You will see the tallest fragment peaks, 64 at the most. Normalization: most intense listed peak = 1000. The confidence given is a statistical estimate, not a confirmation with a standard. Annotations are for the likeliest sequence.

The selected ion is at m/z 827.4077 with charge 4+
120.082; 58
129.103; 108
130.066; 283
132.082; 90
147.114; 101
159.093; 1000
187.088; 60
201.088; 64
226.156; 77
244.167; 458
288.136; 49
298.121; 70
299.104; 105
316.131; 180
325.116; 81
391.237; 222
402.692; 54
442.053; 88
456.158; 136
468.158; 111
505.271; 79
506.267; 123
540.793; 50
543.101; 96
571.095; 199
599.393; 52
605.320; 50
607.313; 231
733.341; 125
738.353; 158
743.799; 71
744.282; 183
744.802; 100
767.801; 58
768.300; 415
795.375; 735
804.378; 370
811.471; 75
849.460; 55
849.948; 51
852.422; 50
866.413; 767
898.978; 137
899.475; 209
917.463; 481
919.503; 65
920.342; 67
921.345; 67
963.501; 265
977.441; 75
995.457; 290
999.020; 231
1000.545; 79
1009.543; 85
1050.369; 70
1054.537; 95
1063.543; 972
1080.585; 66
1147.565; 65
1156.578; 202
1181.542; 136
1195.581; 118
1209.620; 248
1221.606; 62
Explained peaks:
- 147.114: y1
- 244.167: y2
- 391.237: y3
- 506.267: y4
- 607.313: y5
- 738.353: y6
- 795.375: y7
- 866.413: y8
- 995.457: y9
- 1181.542: y10
- 1195.581: y21^2
- 733.341: b7
- 804.378: b8
- 402.692: b8^2
- 917.463: b9
- 898.978: b17^2
- 963.501: b18^2
- 999.020: b19^2
- 1063.543: b20^2
- 1156.578: b21^2
- 129.103: y1-H2O
- 226.156: y2-H2O
- 977.441: y9-H2O
- 1054.537: b20-H2O^2
- 201.088: internal-EA
- 288.136: internal-EW-CO
- 298.121: internal-EW-H2O
- 316.131: internal-EW
- 120.082: immonium F
- 159.093: immonium W
- 899.475: b17^2 13C
What it could be:
1. KSASETEALPSETRPLVEAEWEAGMTDFPK (prob. 0.99)
Modified residues: none; Chemical formula: C144H224N36O51S; Error: +7.7 ppm; From protein: Probable methyltransferase-like protein 25 (METTL25, Q8N6Q8); Residues: 64-93; Taxon: Homo sapiens; Observed mass: 3305.602 Da

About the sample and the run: Sample origin: Homo sapiens. The peptides result from digestion with trypsin. MS2 fragmentation method: HCD.